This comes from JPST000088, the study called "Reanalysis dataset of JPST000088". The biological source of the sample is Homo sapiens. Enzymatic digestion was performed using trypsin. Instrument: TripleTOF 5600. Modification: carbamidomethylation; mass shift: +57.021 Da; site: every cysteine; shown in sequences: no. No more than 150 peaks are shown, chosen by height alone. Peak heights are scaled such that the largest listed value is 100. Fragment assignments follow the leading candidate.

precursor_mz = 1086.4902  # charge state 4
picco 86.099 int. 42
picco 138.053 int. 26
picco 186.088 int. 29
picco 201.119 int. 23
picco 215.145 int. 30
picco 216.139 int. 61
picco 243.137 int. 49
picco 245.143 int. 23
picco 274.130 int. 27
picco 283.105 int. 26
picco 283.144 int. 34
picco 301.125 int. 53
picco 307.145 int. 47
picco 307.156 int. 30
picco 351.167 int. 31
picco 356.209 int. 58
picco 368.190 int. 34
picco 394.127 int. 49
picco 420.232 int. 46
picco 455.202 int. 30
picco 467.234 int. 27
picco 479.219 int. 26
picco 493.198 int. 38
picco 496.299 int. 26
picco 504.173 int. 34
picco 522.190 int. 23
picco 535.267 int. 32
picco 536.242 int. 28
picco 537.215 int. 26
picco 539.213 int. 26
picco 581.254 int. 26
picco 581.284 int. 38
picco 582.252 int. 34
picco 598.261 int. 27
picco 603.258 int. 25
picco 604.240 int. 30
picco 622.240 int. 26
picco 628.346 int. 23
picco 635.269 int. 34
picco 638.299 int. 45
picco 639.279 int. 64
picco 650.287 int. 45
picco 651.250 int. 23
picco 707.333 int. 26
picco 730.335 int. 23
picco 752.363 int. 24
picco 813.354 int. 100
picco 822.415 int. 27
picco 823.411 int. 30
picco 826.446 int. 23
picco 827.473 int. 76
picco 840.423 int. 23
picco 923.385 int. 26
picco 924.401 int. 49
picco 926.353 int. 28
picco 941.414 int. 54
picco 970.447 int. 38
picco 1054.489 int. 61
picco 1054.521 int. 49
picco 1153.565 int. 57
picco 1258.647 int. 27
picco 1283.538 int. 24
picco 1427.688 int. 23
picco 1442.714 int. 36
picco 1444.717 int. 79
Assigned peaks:
307.15 → y2
420.23 → y3
535.27 → y4
650.29 → y5
813.35 → y6
941.41 → y7
1054.49 → y8
1153.57 → y9
840.42 → b9
923.39 → y7-H2O
924.40 → y7-NH3
283.11 → b3-H2O
581.28 → b6-H2O
582.25 → b6-NH3
638.30 → b7-H2O
639.28 → b7-NH3
752.36 → b8-NH3
822.42 → b9-H2O
823.41 → b9-NH3
283.14 → PNA internal
394.13 → YDD internal
522.19 → QYDD internal
86.10 → imm(L/I)
Rank 1: ENGLNAGLAFPTGCSLNNCAAHYTPNAGDTTVLQYDDICK
Match probability: 60%
Lower-ranked matches: none of these [40%]